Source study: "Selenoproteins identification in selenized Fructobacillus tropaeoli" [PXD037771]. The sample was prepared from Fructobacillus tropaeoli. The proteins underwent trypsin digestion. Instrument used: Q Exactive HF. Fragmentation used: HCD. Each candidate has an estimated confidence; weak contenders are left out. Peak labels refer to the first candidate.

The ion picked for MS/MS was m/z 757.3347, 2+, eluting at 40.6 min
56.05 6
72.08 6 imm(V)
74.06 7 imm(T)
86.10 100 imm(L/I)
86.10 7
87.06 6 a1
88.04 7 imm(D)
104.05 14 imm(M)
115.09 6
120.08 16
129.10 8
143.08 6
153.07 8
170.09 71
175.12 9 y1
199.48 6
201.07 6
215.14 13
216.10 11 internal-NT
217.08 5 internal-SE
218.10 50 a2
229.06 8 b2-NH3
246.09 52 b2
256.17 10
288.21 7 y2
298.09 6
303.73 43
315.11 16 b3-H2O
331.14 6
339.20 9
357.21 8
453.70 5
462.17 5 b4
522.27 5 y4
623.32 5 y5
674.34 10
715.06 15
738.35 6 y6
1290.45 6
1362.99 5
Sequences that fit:
1. NMSENTVDTSM[+15.9949]LR (confidence 99%)
PTMs: oxidation on M11; Matched intensity: 54%; Source protein: Periplasmic component/domain (HisJ) (FTRO_0080690, A0A3F3HB77); Location: 269-281; Observed mass: 1512.655 Da; Order not shown by the fragments: N1-M2, S3-E4, N5-V7, S10-M11